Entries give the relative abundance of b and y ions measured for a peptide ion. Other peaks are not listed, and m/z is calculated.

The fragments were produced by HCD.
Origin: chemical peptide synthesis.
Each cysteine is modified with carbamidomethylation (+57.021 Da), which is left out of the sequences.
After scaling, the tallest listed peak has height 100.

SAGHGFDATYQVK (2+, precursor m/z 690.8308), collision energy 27
MZ=147.113|INT=29 [y1], MZ=159.076|INT=4 [b2], MZ=246.181|INT=29 [y2], MZ=353.157|INT=55 [b4], MZ=374.240|INT=12 [y3]
MZ=410.178|INT=22 [b5], MZ=504.215|INT=6 [b10++], MZ=537.303|INT=8 [y4], MZ=557.247|INT=20 [b6], MZ=568.244|INT=15 [b11++]
MZ=583.285|INT=80 [y10++], MZ=611.796|INT=81 [y11++], MZ=617.778|INT=4 [b12++], MZ=638.351|INT=10 [y5], MZ=647.315|INT=8 [y12++]
MZ=672.274|INT=21 [b7], MZ=709.388|INT=27 [y6], MZ=743.311|INT=10 [b8], MZ=824.415|INT=22 [y7], MZ=844.358|INT=21 [b9]
MZ=971.483|INT=26 [y8], MZ=1007.422|INT=16 [b10], MZ=1028.505|INT=100 [y9], MZ=1135.480|INT=36 [b11], MZ=1165.564|INT=5 [y10]
MZ=1222.585|INT=5 [y11], MZ=1234.549|INT=18 [b12]

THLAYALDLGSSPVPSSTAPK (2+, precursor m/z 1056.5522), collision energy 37
MZ=147.113|INT=9 [y1], MZ=239.114|INT=100 [b2], MZ=244.166|INT=37 [y2], MZ=315.203|INT=10 [y3], MZ=352.198|INT=76 [b3]
MZ=416.250|INT=4 [y4], MZ=423.235|INT=33 [b4], MZ=503.282|INT=5 [y5], MZ=586.298|INT=16 [b5], MZ=657.336|INT=21 [b6]
MZ=687.367|INT=61 [y7], MZ=770.420|INT=9 [b7], MZ=786.436|INT=2 [y8], MZ=883.488|INT=15 [y9], MZ=885.446|INT=13 [b8]
MZ=970.520|INT=5 [y10], MZ=998.531|INT=6 [b9], MZ=1055.552|INT=4 [b10], MZ=1057.552|INT=10 [y11], MZ=1114.574|INT=8 [y12]
MZ=1227.658|INT=4 [y13], MZ=1342.685|INT=7 [y14]

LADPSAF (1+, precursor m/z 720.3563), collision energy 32
MZ=166.086|INT=15 [y1], MZ=185.128|INT=10 [b2], MZ=237.123|INT=16 [y2], MZ=300.155|INT=29 [b3], MZ=324.155|INT=11 [y3]
MZ=397.208|INT=4 [b4], MZ=421.208|INT=100 [y4], MZ=484.240|INT=10 [b5], MZ=536.235|INT=11 [y5], MZ=555.277|INT=24 [b6]

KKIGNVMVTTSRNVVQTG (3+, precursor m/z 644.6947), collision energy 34
MZ=129.102|INT=100 [b2++], MZ=177.087|INT=39 [y2], MZ=257.197|INT=8 [b2], MZ=305.146|INT=6 [y3], MZ=320.711|INT=2 [b6++]
MZ=370.281|INT=6 [b3], MZ=386.231|INT=4 [b7++], MZ=435.765|INT=3 [b8++], MZ=486.289|INT=1 [b9++], MZ=541.346|INT=3 [b5]
MZ=580.329|INT=5 [b11++], MZ=581.315|INT=2 [y11++], MZ=640.414|INT=9 [b6], MZ=658.379|INT=3 [b12++], MZ=715.401|INT=15 [b13++]
MZ=764.935|INT=27 [b14++], MZ=771.455|INT=8 [b7], MZ=781.901|INT=1 [y15++], MZ=814.469|INT=35 [b15++], MZ=870.523|INT=6 [b8]
MZ=878.499|INT=17 [b16++], MZ=961.506|INT=5 [y9], MZ=1062.554|INT=7 [y10], MZ=1161.622|INT=3 [y11]

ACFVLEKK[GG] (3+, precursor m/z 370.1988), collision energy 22
MZ=232.075|INT=59 [b2], MZ=316.192|INT=16 [y4++], MZ=365.727|INT=5 [y5++], MZ=379.143|INT=67 [b3], MZ=389.251|INT=44 [y2]
MZ=439.261|INT=20 [y6++], MZ=478.212|INT=74 [b4], MZ=518.293|INT=77 [y3], MZ=519.276|INT=29 [y7++], MZ=591.296|INT=11 [b5]
MZ=631.377|INT=100 [y4], MZ=730.446|INT=24 [y5]

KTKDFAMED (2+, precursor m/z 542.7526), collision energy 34
MZ=134.045|INT=100 [y1], MZ=230.150|INT=20 [b2], MZ=263.087|INT=43 [y2], MZ=346.192|INT=11 [b6++], MZ=358.245|INT=14 [b3]
MZ=394.128|INT=23 [y3], MZ=411.713|INT=14 [b7++], MZ=473.272|INT=11 [b4], MZ=476.234|INT=23 [b8++], MZ=620.340|INT=17 [b5]
MZ=691.377|INT=63 [b6], MZ=822.418|INT=71 [b7], MZ=855.355|INT=9 [y7], MZ=951.460|INT=9 [b8], MZ=956.403|INT=17 [y8]

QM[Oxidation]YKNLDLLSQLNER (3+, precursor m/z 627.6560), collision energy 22
MZ=175.119|INT=2 [y1], MZ=276.101|INT=1 [b2], MZ=330.177|INT=2 [y5++], MZ=373.693|INT=16 [y6++], MZ=418.204|INT=20 [y3]
MZ=430.235|INT=12 [y7++], MZ=455.210|INT=13 [b7++], MZ=486.777|INT=5 [y8++], MZ=511.752|INT=39 [b8++], MZ=531.289|INT=28 [y4]
MZ=568.294|INT=33 [b9++], MZ=611.810|INT=12 [b10++], MZ=659.347|INT=29 [y5], MZ=675.840|INT=8 [b11++], MZ=732.382|INT=6 [b12++]
MZ=746.379|INT=100 [y6], MZ=789.403|INT=1 [b13++], MZ=794.387|INT=1 [b6], MZ=803.433|INT=10 [y13++], MZ=859.463|INT=27 [y7]
MZ=876.951|INT=4 [y14++], MZ=909.413|INT=6 [b7], MZ=972.547|INT=6 [y8], MZ=1022.498|INT=11 [b8], MZ=1087.574|INT=3 [y9]
MZ=1135.582|INT=5 [b9]

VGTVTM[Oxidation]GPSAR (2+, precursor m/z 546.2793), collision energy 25
MZ=157.097|INT=7 [b2], MZ=175.119|INT=5 [y1], MZ=246.156|INT=2 [y2], MZ=258.145|INT=21 [b3], MZ=357.213|INT=10 [b4]
MZ=368.176|INT=16 [y7++], MZ=417.711|INT=12 [y8++], MZ=430.241|INT=12 [y4], MZ=458.261|INT=4 [b5], MZ=468.234|INT=26 [y9++]
MZ=487.262|INT=42 [y5], MZ=496.745|INT=17 [y10++], MZ=605.296|INT=6 [b6], MZ=634.298|INT=31 [y6], MZ=662.318|INT=2 [b7]
MZ=735.345|INT=100 [y7], MZ=834.414|INT=21 [y8], MZ=917.440|INT=2 [b10], MZ=935.461|INT=7 [y9], MZ=992.483|INT=15 [y10]

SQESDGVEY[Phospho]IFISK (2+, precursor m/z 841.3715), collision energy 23
MZ=147.113|INT=12 [y1], MZ=216.098|INT=100 [b2], MZ=234.145|INT=61 [y2], MZ=345.140|INT=53 [b3], MZ=494.297|INT=21 [y4]
MZ=607.381|INT=15 [y5], MZ=703.289|INT=18 [b7], MZ=733.826|INT=20 [y12++], MZ=979.454|INT=88 [y7], MZ=1078.522|INT=18 [y8]
MZ=1135.543|INT=78 [y9], MZ=1250.570|INT=23 [y10], MZ=1337.602|INT=76 [y11], MZ=1466.645|INT=38 [y12]

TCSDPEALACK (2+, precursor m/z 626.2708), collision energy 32
MZ=147.113|INT=5 [y1], MZ=262.086|INT=48 [b2], MZ=307.143|INT=23 [y2], MZ=349.118|INT=5 [b3], MZ=378.181|INT=29 [y3]
MZ=394.702|INT=13 [y7++], MZ=464.145|INT=10 [b4], MZ=491.265|INT=14 [y4], MZ=562.302|INT=20 [y5], MZ=575.747|INT=5 [y10++]
MZ=691.344|INT=5 [y6], MZ=761.277|INT=3 [b7], MZ=788.397|INT=100 [y7], MZ=874.361|INT=2 [b8], MZ=903.424|INT=21 [y8]
MZ=990.456|INT=66 [y9], MZ=1150.487|INT=3 [y10]

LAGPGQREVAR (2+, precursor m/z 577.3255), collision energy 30
MZ=175.119|INT=100 [y1], MZ=185.128|INT=27 [b2], MZ=242.150|INT=10 [b3], MZ=246.156|INT=10 [y2], MZ=345.224|INT=39 [y3]
MZ=456.754|INT=23 [y8++], MZ=474.267|INT=11 [y4], MZ=485.265|INT=47 [y9++], MZ=520.783|INT=27 [y10++], MZ=809.426|INT=33 [b8]
MZ=908.495|INT=20 [b9], MZ=979.532|INT=64 [b10]

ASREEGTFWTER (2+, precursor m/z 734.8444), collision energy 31
MZ=175.119|INT=100 [y1], MZ=573.263|INT=25 [b5], MZ=878.400|INT=25 [b8], MZ=896.426|INT=50 [y7], MZ=1025.469|INT=25 [y8]
MZ=1154.511|INT=25 [y9], MZ=1294.570|INT=25 [b11]

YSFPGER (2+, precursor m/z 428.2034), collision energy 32
MZ=175.119|INT=16 [y1], MZ=229.622|INT=25 [y4++], MZ=251.103|INT=13 [b2], MZ=303.156|INT=3 [y5++], MZ=361.183|INT=12 [y3]
MZ=458.236|INT=100 [y4], MZ=605.304|INT=38 [y5], MZ=692.336|INT=47 [y6]

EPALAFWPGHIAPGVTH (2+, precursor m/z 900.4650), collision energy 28
MZ=156.077|INT=35 [y1], MZ=227.103|INT=2 [b2], MZ=257.124|INT=30 [y2], MZ=298.140|INT=10 [b3], MZ=356.193|INT=2 [y3]
MZ=411.224|INT=8 [b4], MZ=413.214|INT=4 [y4], MZ=482.261|INT=18 [b5], MZ=493.264|INT=9 [y10++], MZ=510.267|INT=72 [y5]
MZ=581.304|INT=29 [y6], MZ=586.304|INT=7 [y11++], MZ=629.329|INT=22 [b6], MZ=659.838|INT=5 [y12++], MZ=694.388|INT=8 [y7]
MZ=695.357|INT=7 [y13++], MZ=751.899|INT=5 [y14++], MZ=787.417|INT=11 [y15++], MZ=815.409|INT=19 [b7], MZ=831.447|INT=7 [y8]
MZ=835.944|INT=6 [y16++], MZ=888.469|INT=9 [y9], MZ=912.461|INT=1 [b8], MZ=985.521|INT=100 [y10], MZ=1106.542|INT=3 [b10]
MZ=1171.601|INT=31 [y11], MZ=1219.626|INT=6 [b11], MZ=1290.663|INT=13 [b12], MZ=1318.669|INT=21 [y12], MZ=1389.706|INT=17 [y13]
MZ=1502.790|INT=3 [y14], MZ=1543.806|INT=4 [b15], MZ=1573.827|INT=2 [y15], MZ=1644.853|INT=2 [b16]